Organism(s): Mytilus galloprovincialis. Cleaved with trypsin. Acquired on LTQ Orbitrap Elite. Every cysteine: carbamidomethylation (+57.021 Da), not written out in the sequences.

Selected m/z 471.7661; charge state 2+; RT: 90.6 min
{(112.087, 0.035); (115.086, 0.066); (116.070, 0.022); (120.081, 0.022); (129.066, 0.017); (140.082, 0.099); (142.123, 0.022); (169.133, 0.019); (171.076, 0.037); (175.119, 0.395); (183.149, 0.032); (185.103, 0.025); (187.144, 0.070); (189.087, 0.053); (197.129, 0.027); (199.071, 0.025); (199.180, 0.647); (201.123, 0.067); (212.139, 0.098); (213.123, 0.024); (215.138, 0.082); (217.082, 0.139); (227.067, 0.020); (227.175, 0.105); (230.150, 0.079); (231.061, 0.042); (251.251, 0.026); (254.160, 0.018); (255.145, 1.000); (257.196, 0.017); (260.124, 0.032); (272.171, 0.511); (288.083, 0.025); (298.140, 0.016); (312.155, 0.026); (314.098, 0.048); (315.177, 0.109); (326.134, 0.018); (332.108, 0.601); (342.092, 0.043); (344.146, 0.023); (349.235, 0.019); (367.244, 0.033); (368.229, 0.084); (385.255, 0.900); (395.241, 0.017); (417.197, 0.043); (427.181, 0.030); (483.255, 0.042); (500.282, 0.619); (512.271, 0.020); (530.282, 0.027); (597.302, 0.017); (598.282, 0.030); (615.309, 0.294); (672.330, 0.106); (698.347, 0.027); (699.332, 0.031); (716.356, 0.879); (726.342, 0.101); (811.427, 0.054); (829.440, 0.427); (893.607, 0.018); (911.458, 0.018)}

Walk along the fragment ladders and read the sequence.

For precursor m/z 471.7661 and charge 2+: neutral mass 941.518 Da.

y ladder, read from the C-terminal end, beginning with water plus a proton (19.018):
y1 175.119: +156.101 = R
y2 272.171: +97.052 = P
y3 385.255: +113.084 = L/I
y4 500.282: +115.027 = D
y5 615.309: +115.027 = D
y6 716.356: +101.047 = T
y7 829.440: +113.084 = L/I
Remaining mass between the last y ion and MH+: 113.08 = L/I

The peptide assignment is IITDDIPR, for which the calculated mass is 941.518 Da. The mass differences alone cannot distinguish L from I.

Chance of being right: 0.99
Peak labels:
112.087 immonium R-NH3
175.119 y1
187.144 int IT-CO
189.087 int TD-CO
197.129 int IT-H2O
199.071 int TD-H2O
199.180 a2
215.138 int IT
217.082 int TD
227.175 b2
231.061 int DD
254.160 y2-H2O
255.145 y2-NH3
272.171 y2
314.098 int TDD-H2O
332.108 int TDD
344.146 int DDI
367.244 y3-H2O
368.229 y3-NH3
385.255 y3
483.255 y4-NH3
500.282 y4
597.302 y5-H2O
598.282 y5-NH3
615.309 y5
698.347 y6-H2O
699.332 y6-NH3
716.356 y6
811.427 y7-H2O
829.440 y7